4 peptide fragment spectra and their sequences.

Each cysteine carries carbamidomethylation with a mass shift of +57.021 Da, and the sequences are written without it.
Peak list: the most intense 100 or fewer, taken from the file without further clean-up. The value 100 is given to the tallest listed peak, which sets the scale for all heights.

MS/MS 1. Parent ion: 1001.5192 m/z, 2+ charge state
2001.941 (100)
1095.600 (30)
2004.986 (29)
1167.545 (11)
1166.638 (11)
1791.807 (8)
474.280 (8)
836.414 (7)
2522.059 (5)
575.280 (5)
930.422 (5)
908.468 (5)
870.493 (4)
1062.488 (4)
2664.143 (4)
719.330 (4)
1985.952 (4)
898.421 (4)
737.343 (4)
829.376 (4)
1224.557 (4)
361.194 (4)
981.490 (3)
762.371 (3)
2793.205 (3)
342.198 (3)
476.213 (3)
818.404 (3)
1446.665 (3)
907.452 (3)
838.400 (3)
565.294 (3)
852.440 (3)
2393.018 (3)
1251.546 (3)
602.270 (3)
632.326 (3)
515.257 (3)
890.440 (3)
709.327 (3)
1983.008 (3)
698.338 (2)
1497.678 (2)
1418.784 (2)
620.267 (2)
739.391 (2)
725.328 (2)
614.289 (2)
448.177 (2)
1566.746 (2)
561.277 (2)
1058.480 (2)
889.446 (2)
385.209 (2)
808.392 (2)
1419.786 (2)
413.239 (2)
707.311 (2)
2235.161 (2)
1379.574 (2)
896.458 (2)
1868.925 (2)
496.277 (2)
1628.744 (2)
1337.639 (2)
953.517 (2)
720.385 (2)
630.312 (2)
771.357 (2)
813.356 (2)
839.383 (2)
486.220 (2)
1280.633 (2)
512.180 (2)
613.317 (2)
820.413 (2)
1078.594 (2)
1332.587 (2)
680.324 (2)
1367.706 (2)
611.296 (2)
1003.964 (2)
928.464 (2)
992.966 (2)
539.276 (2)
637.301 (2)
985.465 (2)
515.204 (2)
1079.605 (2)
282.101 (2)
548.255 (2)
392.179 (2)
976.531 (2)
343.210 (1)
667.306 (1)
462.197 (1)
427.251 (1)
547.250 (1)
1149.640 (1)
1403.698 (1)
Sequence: VSGVSYSGVAPGAPLVSMAPR, 0.90
Protein match: Hemicentin-2 (HMCN2, Q8NDA2) | Neutral mass: 2001.024 Da
Ions assigned: 343.21 (y3), 561.28 (y5), 575.28 (b6-18), 680.32 (b7), 719.33 (b8-18), 737.34 (b8), 818.40 (b9-18), 836.41 (b9), 870.49 (y8), 889.45 (b10-18), 907.45 (b10), 908.47 (y19^2), 1095.60 (y11), 1166.64 (y12)

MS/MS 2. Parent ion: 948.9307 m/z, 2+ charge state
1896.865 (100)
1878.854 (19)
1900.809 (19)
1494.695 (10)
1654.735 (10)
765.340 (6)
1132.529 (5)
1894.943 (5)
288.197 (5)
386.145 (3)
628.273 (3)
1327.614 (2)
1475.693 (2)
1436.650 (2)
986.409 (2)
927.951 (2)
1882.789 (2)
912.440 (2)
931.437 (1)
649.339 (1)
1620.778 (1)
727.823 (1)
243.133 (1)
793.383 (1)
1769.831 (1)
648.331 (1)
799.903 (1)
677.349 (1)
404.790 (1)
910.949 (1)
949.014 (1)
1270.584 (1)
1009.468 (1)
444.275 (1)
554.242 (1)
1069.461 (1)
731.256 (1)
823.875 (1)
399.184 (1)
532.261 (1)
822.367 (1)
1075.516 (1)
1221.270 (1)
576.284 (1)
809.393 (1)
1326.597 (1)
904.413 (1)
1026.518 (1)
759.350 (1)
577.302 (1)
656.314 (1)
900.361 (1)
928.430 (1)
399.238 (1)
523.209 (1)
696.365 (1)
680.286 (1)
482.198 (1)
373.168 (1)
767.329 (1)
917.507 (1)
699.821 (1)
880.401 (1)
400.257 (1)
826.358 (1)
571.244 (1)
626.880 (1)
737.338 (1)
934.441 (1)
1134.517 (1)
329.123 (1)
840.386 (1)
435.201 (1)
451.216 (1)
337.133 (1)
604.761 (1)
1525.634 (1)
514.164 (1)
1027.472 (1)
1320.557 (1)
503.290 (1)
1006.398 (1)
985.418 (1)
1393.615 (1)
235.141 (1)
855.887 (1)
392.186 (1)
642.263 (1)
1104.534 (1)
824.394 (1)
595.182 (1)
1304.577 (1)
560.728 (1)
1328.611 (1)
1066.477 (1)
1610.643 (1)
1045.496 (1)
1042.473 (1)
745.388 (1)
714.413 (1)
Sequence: EICPAGHGYTYASSDIR, 0.90
Protein match: Latent-transforming growth factor beta-binding protein 2 (LTBP2, Q14767) | Neutral mass: 1895.847 Da
Ions assigned: 243.13 (b2), 288.20 (y2), 482.20 (b4-18), 571.24 (b5), 577.30 (y5), 628.27 (b6), 648.33 (y6), 737.34 (a7), 765.34 (b7), 793.38 (y7-18), 822.37 (b8), 912.44 (y8), 985.42 (b9), 1075.52 (y9), 1132.53 (y10), 1320.56 (b12), 1326.60 (y12), 1494.70 (y14), 1654.74 (y15), 1896.87 (precursor)

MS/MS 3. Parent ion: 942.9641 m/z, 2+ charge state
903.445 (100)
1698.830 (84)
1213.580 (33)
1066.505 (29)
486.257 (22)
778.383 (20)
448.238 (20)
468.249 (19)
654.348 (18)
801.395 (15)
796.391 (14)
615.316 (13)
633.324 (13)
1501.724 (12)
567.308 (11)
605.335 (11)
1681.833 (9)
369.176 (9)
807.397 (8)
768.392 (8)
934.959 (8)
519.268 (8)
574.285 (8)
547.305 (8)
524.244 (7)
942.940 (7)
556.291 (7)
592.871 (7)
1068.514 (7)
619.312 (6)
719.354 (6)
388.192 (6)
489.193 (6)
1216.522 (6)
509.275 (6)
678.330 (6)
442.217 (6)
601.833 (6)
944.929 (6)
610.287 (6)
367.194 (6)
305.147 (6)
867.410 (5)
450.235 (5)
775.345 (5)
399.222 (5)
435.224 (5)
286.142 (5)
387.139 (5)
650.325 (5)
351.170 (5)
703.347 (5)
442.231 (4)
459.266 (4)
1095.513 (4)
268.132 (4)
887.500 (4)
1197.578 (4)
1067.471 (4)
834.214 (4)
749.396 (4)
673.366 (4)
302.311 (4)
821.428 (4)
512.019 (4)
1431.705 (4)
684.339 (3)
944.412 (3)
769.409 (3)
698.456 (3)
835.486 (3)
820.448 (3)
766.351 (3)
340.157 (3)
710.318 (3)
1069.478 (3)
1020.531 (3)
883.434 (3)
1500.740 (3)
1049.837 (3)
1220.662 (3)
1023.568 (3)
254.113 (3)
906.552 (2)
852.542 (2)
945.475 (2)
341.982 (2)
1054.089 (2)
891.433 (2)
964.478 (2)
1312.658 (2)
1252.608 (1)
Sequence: SVPTSTVFYPSDGVATEK, 0.95
Protein match: Transketolase (TKT, P29401) | Neutral mass: 1883.914 Da
Ions assigned: 268.13 (internal-PTS-18), 286.14 (internal-PTS), 367.19 (b4-18), 435.22 (internal-STVF), 448.24 (y4), 486.26 (internal-PTSTV), 547.31 (y5), 633.32 (internal-PTSTVF), 654.35 (b7-18), 719.35 (y7), 801.40 (y15^2), 903.45 (y9), 964.48 (b9-18), 1066.51 (y10), 1213.58 (y11), 1312.66 (y12), 1500.74 (y14), 1681.83 (y16-17), 1698.83 (y16)

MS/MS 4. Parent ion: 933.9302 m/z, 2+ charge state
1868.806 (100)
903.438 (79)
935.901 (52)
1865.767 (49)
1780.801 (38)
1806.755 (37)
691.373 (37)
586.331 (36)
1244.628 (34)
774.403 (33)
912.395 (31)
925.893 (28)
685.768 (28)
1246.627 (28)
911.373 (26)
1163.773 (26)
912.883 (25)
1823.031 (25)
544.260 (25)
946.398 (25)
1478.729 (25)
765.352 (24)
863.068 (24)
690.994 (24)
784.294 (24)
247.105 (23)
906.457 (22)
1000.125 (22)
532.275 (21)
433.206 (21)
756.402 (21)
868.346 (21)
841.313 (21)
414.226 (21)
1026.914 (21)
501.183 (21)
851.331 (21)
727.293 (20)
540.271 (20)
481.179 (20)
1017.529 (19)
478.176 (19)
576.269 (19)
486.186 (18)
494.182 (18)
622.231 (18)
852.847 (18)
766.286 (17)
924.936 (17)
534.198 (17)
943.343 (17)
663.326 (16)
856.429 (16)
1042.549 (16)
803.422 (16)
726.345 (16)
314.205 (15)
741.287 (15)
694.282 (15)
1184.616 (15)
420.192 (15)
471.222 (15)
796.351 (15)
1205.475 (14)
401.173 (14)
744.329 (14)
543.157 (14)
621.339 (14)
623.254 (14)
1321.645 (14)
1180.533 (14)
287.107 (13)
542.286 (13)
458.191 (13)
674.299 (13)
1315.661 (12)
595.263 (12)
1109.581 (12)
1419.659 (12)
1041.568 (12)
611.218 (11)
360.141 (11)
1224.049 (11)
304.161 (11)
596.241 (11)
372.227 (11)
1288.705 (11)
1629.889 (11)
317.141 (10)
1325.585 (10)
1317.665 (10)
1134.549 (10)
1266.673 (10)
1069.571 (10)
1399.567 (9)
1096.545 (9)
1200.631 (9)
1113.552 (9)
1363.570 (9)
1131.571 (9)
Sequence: MEQYANNLEELVEER, 0.99
Protein match: Atrial natriuretic peptide receptor 1 (NPR1, P16066) | Neutral mass: 1865.846 Da
Ions assigned: 304.16 (y2), 433.21 (y3), 532.28 (y4), 534.20 (b4-18), 623.25 (b5), 756.40 (y6-18), 774.40 (y6), 851.33 (b7), 903.44 (y7), 924.94 (precursor-18^2), 946.40 (b8-18), 1113.55 (y9-17), 1205.48 (b10-17), 1244.63 (y10), 1315.66 (y11), 1478.73 (y12)

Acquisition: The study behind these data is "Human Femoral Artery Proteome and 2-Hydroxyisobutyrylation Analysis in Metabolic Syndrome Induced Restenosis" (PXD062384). Biological source: Homo sapiens. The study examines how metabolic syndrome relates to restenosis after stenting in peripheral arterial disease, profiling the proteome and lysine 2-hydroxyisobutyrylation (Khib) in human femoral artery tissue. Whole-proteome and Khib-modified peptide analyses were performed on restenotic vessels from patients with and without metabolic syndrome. Tissue ground in liquid nitrogen, lysed in Triton X-100 buffer with protease inhibitors, acetone precipitated, trypsin digested, reduced and alkylated, desalted on Strata X SPE; Khib peptide enrichment for the modification analysis; timsTOF Pro LC-MS/MS. Proteins were subjected to digestion with trypsin. Instrument: timsTOF Pro. The peak lists were processed by MaxQuant, which moves fragments of known charge to their 1+ m/z.